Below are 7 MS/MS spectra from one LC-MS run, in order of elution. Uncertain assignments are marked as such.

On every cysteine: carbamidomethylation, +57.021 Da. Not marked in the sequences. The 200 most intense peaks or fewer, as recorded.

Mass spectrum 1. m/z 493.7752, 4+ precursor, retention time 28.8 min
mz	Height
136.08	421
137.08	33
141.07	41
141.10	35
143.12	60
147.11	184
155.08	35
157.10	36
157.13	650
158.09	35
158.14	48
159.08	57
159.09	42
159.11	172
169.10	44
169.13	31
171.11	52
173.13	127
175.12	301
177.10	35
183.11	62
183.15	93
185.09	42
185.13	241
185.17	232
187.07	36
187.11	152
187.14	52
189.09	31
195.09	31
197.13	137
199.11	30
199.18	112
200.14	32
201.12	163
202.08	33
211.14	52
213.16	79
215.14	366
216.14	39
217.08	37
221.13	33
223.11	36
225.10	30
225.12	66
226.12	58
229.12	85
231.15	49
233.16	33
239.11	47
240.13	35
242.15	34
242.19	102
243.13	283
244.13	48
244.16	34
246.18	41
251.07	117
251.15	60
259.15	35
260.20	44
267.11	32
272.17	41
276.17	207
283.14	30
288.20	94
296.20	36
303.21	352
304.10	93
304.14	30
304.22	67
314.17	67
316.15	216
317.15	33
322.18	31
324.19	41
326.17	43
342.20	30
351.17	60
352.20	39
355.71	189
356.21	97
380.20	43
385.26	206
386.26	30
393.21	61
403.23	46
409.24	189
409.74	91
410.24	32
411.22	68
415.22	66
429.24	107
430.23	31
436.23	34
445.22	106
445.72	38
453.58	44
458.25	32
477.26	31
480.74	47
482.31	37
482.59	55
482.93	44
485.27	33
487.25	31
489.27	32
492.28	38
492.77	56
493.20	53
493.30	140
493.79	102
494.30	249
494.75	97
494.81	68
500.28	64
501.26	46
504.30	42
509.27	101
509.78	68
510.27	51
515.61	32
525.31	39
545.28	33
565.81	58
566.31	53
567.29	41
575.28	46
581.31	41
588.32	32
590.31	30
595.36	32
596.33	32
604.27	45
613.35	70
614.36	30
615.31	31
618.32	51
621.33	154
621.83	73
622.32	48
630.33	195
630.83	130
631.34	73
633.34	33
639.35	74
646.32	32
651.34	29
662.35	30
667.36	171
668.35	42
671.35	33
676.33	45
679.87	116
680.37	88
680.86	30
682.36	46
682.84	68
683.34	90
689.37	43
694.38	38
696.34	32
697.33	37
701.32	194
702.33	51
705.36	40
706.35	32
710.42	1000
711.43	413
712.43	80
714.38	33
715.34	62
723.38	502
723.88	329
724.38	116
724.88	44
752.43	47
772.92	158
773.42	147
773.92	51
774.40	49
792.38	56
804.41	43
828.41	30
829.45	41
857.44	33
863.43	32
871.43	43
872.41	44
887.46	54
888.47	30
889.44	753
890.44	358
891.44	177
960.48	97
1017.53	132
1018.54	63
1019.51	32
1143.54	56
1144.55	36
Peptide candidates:
1. ALELVSVEIKPSSEADKR isolated at M+1: 99%
Share of listed intensity explained: 41%
Labelled peaks: 157.13 = a2 | 158.09 = y1-NH3 | 158.14 = a2 13C | 175.12 = y1 | 185.13 = b2 | 303.21 = y2 | 304.22 = y2 13C | 314.17 = b3 | 316.15 = internal SVE | 317.15 = internal SVE 13C | 324.19 = internal ELV-H2O | 342.20 = internal ELV | 356.21 = internal LEL | 409.24 = b4-H2O | 410.24 = b4-H2O 13C | 415.22 = internal VSVE | 429.24 = internal ELVS | 445.22 = y8++ | 445.72 = y8++ 13C | 453.58 = y12+++ | 482.59 = y13+++ | 482.93 = y13+++ 13C | 489.27 = y4 | 509.27 = y9++ | 509.78 = y9++ 13C | 510.27 = y9++ 13C2 | 515.61 = y14+++ | 565.81 = y10++ | 566.31 = y10++ 13C | 596.33 = y16+++ | 613.35 = b6 | 614.36 = b6 13C | 618.32 = y5 | 621.33 = y11-H2O++ | 621.83 = y11-H2O++ 13C | 630.33 = y11++ | 630.83 = y11++ 13C | 631.34 = y11++ 13C2 | 671.35 = y12-NH3++ | 679.87 = y12++ | 680.37 = y12++ 13C | 705.36 = y6 | 714.38 = y13-H2O++ | 723.38 = y13++ | 723.88 = y13++ 13C | 724.38 = y13++ 13C2 | 724.88 = y13++ 13C3 | 772.92 = y14++ | 773.42 = y14++ 13C | 773.92 = y14++ 13C2 | 792.38 = y7 | 829.45 = y15++ | 871.43 = y8-H2O | 872.41 = y8-NH3 | 889.44 = y8 | 890.44 = y8 13C | 891.44 = y8 13C2 | 1017.53 = y9 | 1018.54 = y9 13C

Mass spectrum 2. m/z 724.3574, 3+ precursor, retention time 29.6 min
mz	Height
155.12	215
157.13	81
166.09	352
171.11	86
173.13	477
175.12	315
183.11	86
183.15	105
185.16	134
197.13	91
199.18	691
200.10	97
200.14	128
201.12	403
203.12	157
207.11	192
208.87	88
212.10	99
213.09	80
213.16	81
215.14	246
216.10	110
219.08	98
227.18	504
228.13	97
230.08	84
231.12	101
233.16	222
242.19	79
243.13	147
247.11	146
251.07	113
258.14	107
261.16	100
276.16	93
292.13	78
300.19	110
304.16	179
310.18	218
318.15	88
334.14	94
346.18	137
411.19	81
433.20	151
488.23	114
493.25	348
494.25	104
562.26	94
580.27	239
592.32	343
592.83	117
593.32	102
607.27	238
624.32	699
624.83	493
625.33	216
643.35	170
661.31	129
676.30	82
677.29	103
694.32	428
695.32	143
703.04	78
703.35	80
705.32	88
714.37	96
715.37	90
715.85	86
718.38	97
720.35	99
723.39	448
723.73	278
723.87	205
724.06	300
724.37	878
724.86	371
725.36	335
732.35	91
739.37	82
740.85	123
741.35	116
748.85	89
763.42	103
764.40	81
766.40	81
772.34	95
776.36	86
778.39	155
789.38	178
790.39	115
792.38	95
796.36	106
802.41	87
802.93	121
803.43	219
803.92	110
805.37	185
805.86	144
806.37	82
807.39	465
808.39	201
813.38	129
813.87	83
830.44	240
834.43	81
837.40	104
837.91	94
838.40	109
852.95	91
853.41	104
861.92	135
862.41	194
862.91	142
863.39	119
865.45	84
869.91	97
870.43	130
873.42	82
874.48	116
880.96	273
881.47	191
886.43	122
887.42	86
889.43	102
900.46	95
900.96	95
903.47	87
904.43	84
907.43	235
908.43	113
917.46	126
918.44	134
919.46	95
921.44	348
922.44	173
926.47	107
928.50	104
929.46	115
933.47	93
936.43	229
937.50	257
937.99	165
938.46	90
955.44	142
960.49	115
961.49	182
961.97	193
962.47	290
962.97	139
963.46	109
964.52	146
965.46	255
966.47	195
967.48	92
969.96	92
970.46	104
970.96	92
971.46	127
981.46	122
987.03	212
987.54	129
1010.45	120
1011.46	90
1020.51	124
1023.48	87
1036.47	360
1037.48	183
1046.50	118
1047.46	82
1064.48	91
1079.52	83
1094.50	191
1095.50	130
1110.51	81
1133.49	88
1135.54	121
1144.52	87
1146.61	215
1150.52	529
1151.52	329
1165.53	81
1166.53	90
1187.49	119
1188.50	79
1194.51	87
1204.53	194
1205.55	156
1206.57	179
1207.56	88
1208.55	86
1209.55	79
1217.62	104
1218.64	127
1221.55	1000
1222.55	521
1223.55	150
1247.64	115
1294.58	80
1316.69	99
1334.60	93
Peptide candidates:
1. VM[Oxidation]SLIESGNKEGANMVFGGGR isolated at M+2: 80%
2. other: 20%
Labelled peaks: 175.12 = y1 | 183.11 = b2-CH4SO | 247.11 = b2 | 334.14 = b3 | 346.18 = y4 | 493.25 = y5 | 494.25 = y5 13C | 592.32 = y6 | 732.35 = y15-NH3++ | 740.85 = y15++ | 796.36 = y16-H2O++ | 805.37 = y16++ | 837.40 = y8 | 838.40 = y8 13C | 853.41 = y17-NH3++ | 861.92 = y17++ | 918.44 = y18++ | 929.46 = b9-H2O | 961.97 = y19++ | 962.47 = y19++ 13C | 962.97 = y19++ 13C2 | 965.46 = y10 | 966.47 = y10 13C | 1094.50 = y11 | 1095.50 = y11 13C

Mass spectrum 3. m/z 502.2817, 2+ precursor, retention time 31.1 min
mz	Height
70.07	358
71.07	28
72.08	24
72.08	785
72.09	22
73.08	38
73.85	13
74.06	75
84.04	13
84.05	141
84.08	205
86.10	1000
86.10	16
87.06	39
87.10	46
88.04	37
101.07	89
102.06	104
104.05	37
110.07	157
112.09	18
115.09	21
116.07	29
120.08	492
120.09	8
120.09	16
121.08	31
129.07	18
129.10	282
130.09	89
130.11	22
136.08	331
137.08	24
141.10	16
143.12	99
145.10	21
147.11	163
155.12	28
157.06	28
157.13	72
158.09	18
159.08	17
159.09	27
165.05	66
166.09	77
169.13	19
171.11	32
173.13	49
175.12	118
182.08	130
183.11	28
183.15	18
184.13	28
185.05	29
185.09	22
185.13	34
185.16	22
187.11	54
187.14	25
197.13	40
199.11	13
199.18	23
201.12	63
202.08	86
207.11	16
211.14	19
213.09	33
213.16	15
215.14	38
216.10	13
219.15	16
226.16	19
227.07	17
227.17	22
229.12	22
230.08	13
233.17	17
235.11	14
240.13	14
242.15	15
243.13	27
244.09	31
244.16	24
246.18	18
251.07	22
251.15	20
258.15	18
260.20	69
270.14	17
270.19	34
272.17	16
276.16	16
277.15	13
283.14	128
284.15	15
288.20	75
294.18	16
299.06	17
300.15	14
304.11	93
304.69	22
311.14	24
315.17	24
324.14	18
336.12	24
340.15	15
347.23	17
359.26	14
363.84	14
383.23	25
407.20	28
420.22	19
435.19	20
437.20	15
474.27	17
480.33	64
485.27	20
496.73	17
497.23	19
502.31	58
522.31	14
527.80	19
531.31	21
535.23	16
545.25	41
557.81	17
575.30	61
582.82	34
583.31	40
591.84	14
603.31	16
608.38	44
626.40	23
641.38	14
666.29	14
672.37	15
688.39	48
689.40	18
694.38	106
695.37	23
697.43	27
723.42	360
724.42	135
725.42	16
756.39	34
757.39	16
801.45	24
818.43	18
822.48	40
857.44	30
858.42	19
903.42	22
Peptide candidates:
1. SNLLGELEK isolated at M+1: 55%
2. other: 45%
Labelled peaks: 84.05 = imm. E-H2O | 84.08 = imm. K-NH3 | 86.10 = imm. L/I | 87.06 = imm. N | 87.10 = imm. L/I 13C | 102.06 = imm. E | 129.10 = y1-H2O | 130.09 = y1-NH3 | 130.11 = y1-H2O 13C | 147.11 = y1 | 185.05 = b2-NH3 | 202.08 = b2 | 258.15 = y2-H2O | 276.16 = y2 | 315.17 = b3 | 485.27 = b5 | 575.30 = y5 | 688.39 = y6

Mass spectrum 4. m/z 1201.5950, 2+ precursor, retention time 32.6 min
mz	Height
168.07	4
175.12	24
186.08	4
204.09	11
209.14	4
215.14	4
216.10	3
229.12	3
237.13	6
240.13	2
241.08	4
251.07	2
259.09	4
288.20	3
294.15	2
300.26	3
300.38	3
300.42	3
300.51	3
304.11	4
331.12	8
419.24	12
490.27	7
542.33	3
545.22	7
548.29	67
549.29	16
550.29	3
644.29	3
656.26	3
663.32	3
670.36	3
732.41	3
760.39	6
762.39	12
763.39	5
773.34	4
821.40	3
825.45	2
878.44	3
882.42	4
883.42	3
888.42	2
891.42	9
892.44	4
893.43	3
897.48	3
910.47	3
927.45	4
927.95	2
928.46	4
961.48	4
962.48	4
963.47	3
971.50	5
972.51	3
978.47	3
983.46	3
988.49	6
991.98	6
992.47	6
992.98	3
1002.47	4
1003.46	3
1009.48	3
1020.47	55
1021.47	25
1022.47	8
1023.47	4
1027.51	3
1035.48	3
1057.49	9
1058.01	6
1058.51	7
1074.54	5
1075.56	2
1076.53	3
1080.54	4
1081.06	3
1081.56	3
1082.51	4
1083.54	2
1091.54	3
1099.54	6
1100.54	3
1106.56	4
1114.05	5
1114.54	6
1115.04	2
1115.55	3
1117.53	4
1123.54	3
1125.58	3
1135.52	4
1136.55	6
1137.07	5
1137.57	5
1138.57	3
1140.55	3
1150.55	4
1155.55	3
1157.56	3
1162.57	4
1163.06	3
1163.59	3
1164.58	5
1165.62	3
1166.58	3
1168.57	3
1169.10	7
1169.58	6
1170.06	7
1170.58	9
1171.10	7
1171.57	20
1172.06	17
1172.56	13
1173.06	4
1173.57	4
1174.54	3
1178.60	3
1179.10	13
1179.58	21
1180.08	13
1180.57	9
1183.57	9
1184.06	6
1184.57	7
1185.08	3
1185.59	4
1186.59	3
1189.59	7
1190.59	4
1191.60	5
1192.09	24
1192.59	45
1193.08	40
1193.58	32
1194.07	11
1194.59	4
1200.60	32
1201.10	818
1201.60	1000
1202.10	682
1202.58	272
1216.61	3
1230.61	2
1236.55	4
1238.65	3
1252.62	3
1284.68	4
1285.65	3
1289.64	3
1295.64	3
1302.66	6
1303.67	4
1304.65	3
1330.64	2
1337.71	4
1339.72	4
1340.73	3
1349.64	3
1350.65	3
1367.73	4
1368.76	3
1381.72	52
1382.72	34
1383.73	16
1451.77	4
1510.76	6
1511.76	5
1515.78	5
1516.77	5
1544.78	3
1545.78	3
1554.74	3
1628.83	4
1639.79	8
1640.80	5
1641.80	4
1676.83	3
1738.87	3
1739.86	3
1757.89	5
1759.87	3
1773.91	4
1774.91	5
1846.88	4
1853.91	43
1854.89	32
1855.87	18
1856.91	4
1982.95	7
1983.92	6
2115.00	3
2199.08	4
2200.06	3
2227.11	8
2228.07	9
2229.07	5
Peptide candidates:
1. TNDVDVEINVIDINDNKPVM[Oxidation]K isolated at M+1: 95%
Share of listed intensity explained: 67%
Labelled peaks: 216.10 = b2 | 294.15 = y2 | 331.12 = b3 | 490.27 = y4 | 545.22 = b5 | 644.29 = b6 | 732.41 = y6 | 773.34 = b7 | 897.48 = y8-CH4SO | 961.48 = y8 | 962.48 = y8 13C | 1074.54 = y9 | 1082.51 = b10-NH3 | 1099.54 = b10 | 1100.54 = b10 13C | 1150.55 = y20++ | 1169.10 = prec-CH4SO++ | 1171.57 = y10-H2O | 1189.59 = y10 | 1190.59 = y10 13C | 1191.60 = y10 13C2 | 1192.09 = prec-H2O++ | 1192.59 = prec-NH3++ | 1193.08 = prec-NH3++ 13C | 1193.58 = prec-NH3++ 13C2 | 1194.07 = prec-NH3++ 13C3 | 1201.10 = prec++ | 1201.60 = prec++ 13C | 1202.10 = prec++ 13C2 | 1284.68 = y11-H2O | 1285.65 = y11-NH3 | 1302.66 = y11 | 1303.67 = y11 13C | 1515.78 = y13 | 1516.77 = y13 13C | 1554.74 = b14 | 1757.89 = y15

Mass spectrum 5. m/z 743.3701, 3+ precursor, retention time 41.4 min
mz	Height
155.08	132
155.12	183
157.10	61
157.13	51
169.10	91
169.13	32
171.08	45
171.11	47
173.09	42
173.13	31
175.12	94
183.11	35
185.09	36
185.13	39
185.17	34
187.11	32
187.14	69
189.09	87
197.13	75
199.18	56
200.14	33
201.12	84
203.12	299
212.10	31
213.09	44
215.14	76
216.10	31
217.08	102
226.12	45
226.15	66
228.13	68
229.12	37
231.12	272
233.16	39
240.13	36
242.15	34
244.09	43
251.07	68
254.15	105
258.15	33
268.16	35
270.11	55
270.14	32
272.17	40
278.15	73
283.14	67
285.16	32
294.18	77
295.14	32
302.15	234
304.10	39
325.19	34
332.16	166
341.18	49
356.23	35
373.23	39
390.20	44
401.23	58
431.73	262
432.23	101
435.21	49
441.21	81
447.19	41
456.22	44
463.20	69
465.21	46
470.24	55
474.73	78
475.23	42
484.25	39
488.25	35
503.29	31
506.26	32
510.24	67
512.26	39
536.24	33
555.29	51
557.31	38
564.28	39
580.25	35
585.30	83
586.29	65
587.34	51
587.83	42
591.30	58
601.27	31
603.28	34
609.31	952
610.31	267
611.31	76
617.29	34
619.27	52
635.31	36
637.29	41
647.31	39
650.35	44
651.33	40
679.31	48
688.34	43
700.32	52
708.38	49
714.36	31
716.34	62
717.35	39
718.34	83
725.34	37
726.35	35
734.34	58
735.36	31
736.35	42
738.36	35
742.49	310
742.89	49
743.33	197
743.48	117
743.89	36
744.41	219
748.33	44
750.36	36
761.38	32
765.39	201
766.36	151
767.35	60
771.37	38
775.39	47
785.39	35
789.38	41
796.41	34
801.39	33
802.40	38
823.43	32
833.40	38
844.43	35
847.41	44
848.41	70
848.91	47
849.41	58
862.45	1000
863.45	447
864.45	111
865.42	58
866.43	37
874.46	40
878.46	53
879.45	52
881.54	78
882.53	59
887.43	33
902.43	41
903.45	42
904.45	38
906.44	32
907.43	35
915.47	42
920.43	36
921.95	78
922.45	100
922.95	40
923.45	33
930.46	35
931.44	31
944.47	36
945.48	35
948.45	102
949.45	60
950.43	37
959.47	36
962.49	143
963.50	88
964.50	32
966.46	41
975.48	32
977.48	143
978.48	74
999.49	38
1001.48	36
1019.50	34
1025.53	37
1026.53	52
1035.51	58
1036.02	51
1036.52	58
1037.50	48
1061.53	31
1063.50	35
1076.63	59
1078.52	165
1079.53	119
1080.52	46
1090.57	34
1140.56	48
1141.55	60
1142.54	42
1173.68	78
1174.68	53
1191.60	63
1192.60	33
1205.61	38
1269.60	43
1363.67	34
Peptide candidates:
1. GVGGIFFDDLDKPSQDQIFK isolated at M+2: 75%
2. other: 25%
Labelled peaks: 157.10 = b2 | 268.16 = y4++ | 294.18 = y2 | 650.35 = y5 | 651.33 = y11-NH3++ | 716.34 = b14-NH3++ | 761.38 = y6-NH3 | 766.36 = y13-NH3++ | 775.39 = b8-H2O | 848.41 = y14++ | 848.91 = y14++ 13C | 849.41 = y14++ 13C2 | 865.42 = y7 | 866.43 = y7 13C | 921.95 = y15++ | 922.45 = y15++ 13C | 922.95 = y15++ 13C2 | 923.45 = y15++ 13C3 | 944.47 = y8-H2O | 945.48 = y8-H2O 13C | 962.49 = y8 | 963.50 = y8 13C | 964.50 = y8 13C2 | 1026.53 = y18-H2O++ | 1035.51 = y18++ | 1036.02 = y18++ 13C | 1036.52 = y18++ 13C2 | 1090.57 = y9 | 1205.61 = y10

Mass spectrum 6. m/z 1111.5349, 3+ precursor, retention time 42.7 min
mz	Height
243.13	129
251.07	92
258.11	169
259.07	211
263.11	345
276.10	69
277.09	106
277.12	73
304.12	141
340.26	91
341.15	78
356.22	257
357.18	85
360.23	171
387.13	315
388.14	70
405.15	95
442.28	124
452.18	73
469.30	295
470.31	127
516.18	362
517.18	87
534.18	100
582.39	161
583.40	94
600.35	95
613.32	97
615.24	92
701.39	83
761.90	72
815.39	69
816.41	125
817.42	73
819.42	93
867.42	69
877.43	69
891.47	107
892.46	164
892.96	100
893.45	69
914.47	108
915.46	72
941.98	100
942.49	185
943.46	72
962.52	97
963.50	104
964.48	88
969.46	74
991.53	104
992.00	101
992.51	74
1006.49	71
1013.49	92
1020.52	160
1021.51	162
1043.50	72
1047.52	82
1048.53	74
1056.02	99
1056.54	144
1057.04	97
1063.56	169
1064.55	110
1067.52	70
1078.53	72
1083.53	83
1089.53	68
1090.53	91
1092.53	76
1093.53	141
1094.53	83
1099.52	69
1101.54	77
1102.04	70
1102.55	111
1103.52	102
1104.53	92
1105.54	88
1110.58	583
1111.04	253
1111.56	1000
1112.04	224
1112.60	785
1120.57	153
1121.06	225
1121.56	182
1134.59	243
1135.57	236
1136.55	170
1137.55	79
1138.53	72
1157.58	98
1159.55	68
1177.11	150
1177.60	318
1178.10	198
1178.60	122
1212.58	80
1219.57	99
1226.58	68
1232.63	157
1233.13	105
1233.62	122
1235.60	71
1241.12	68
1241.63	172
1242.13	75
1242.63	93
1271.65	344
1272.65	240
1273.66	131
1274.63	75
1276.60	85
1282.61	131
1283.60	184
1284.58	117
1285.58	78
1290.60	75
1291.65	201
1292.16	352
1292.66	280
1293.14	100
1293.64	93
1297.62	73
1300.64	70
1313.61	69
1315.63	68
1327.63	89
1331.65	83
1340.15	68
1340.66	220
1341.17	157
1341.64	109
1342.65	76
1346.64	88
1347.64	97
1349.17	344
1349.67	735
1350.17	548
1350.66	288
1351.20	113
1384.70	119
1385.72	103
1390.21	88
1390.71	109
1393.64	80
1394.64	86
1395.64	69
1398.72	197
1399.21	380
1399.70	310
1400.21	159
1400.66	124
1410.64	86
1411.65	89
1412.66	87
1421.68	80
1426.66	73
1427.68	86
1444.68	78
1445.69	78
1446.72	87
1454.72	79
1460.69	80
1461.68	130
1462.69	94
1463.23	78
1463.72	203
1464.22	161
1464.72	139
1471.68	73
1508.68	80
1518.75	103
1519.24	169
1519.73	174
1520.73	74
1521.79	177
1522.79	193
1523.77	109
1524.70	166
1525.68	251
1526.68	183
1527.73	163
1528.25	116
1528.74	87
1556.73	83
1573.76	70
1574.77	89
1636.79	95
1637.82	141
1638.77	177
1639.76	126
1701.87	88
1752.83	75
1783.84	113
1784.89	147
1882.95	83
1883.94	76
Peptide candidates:
1. EM[Oxidation]QEVDTQ[Deamidated]LEEVVFDHLHATAYQGTPLGR isolated at M+2: 65%
2. EM[Oxidation]QEVDTQLEEVVFDHLHATAYQGTPLGR isolated at M+3: 25%
A deamidated peptide is hard to tell from a heavier isotope of the unmodified one.
Labelled peaks, taking the likeliest candidate: 243.13 = internal Q[Deamidated]L | 259.07 = b2-H2O | 263.11 = internal FD | 276.10 = internal M[Oxidation]Q | 277.09 = b2 | 341.15 = b3-CH4SO | 357.18 = internal QEV | 387.13 = b3-H2O | 388.14 = b3-H2O 13C | 405.15 = b3 | 442.28 = y4 | 516.18 = b4-H2O | 517.18 = b4-H2O 13C | 534.18 = b4 | 600.35 = y6 | 615.24 = b5-H2O | 891.47 = y8 | 892.46 = y16++ | 892.96 = y16++ 13C | 941.98 = y17++ | 942.49 = y17++ 13C | 962.52 = y9 | 991.53 = y18++ | 1047.52 = y19-NH3++ | 1056.02 = y19++ | 1063.56 = y10 | 1089.53 = prec-CH4SO+++ | 1120.57 = y20++ | 1121.06 = y20++ 13C | 1121.56 = y20++ 13C2 | 1134.59 = y11 | 1177.11 = y21++ | 1232.63 = y22-H2O++ | 1233.13 = y22-H2O++ 13C | 1241.63 = y22++ | 1242.13 = y22++ 13C | 1242.63 = y22++ 13C2 | 1271.65 = y12 | 1272.65 = y12 13C | 1273.66 = y12 13C2 | 1292.16 = y23++ | 1292.66 = y23++ 13C | 1340.66 = y24-H2O++ | 1341.17 = y24-H2O++ 13C | 1349.67 = y24++ | 1350.17 = y24++ 13C | 1350.66 = y24++ 13C2 | 1390.21 = y25-H2O++ | 1390.71 = y25-H2O++ 13C | 1394.64 = b24++ | 1399.21 = y25++ | 1399.70 = y25++ 13C | 1400.21 = y25++ 13C2 | 1454.72 = y26-H2O++ | 1463.72 = y26++ | 1464.22 = y26++ 13C | 1464.72 = y26++ 13C2 | 1518.75 = y27-H2O++ | 1519.24 = y27-H2O++ 13C | 1519.73 = y27-H2O++ 13C2 | 1521.79 = y14 | 1522.79 = y14 13C | 1527.73 = y27++ | 1636.79 = y15 | 1882.95 = y17 | 1883.94 = y17 13C

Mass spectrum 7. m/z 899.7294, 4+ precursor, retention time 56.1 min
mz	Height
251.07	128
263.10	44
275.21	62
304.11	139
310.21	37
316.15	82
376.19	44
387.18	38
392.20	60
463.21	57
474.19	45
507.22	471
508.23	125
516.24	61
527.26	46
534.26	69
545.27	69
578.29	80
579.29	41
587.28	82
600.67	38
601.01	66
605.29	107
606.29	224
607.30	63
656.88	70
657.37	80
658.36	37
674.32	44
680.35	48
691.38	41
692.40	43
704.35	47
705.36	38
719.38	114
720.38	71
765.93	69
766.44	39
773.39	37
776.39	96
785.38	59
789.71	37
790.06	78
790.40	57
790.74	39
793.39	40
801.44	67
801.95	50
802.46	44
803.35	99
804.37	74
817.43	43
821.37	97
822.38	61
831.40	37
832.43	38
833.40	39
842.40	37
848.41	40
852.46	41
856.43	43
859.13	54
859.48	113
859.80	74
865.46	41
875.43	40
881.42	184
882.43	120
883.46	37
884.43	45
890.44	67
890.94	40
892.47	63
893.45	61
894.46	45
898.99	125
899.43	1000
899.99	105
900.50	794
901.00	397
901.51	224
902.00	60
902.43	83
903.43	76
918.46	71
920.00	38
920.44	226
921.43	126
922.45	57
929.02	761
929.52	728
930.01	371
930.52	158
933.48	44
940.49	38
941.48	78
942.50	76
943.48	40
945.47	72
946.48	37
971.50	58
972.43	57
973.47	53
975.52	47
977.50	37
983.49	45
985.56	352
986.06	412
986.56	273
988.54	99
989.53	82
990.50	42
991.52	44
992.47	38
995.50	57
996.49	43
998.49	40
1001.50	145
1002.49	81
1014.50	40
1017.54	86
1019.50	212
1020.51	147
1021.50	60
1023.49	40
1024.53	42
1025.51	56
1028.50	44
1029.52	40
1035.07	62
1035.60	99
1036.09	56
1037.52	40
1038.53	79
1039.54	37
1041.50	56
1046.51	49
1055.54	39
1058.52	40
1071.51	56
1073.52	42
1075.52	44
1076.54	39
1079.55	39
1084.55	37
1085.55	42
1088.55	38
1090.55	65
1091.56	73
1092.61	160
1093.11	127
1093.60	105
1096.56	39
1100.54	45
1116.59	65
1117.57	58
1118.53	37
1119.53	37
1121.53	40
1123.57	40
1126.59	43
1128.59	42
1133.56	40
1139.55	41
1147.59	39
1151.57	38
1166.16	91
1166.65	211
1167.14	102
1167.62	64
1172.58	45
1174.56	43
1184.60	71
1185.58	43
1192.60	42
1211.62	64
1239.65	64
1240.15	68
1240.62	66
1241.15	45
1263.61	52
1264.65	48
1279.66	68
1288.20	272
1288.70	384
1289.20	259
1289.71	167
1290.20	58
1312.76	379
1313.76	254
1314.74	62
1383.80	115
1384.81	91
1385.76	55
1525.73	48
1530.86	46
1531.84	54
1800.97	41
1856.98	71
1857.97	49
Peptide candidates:
1. SFLDAASEVVPFFDVLGPTAFAPVKSDINGNIKK isolated at M+2: 99%
Share of listed intensity explained: 48%
Labelled peaks: 263.10 = internal FD | 275.21 = y2 | 316.15 = internal SEV | 376.19 = internal FLD | 392.20 = internal PFF | 463.21 = b4 | 507.22 = internal PFFD | 508.23 = internal PFFD 13C | 516.24 = b5-H2O | 534.26 = b5 | 587.28 = b6-H2O | 600.67 = y17+++ | 601.01 = y17+++ 13C | 605.29 = b6 | 606.29 = internal PFFDV | 607.30 = internal PFFDV 13C | 656.88 = y12++ | 657.37 = y19+++ | 674.32 = b7-H2O | 692.40 = y13++ | 719.38 = internal PFFDVL | 720.38 = internal PFFDVL 13C | 765.93 = y14++ | 803.35 = b8-H2O | 821.37 = b8 | 822.38 = b8 13C | 859.13 = y24+++ | 902.43 = b9-H2O | 920.00 = y18-H2O++ | 920.44 = b9 | 929.02 = y18++ | 929.52 = y18++ 13C | 930.01 = y18++ 13C2 | 930.52 = y18++ 13C3 | 971.50 = y9-NH3 | 985.56 = y19++ | 986.06 = y19++ 13C | 986.56 = y19++ 13C2 | 988.54 = y9 | 1001.50 = b10-H2O | 1002.49 = b10-H2O 13C | 1019.50 = b10 | 1020.51 = b10 13C | 1035.07 = y20++ | 1092.61 = y21++ | 1093.11 = y21++ 13C | 1166.16 = y22++ | 1239.65 = y23++ | 1240.15 = y23++ 13C | 1263.61 = b12 | 1288.20 = y24++ | 1288.70 = y24++ 13C | 1289.20 = y24++ 13C2 | 1289.71 = y24++ 13C3 | 1312.76 = y12 | 1313.76 = y12 13C | 1383.80 = y13 | 1384.81 = y13 13C | 1525.73 = b14 | 1530.86 = y14

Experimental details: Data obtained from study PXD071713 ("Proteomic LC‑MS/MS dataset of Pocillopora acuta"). The biological material was derived from Pocillopora acuta. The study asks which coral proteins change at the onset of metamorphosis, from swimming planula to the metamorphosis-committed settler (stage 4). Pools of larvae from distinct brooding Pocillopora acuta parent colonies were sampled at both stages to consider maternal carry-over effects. Sample conditions: material: whole larvae (pool of 10); time: planula larva. Cleaved with trypsin. Instrument: Q Exactive HF; fragmentation: HCD.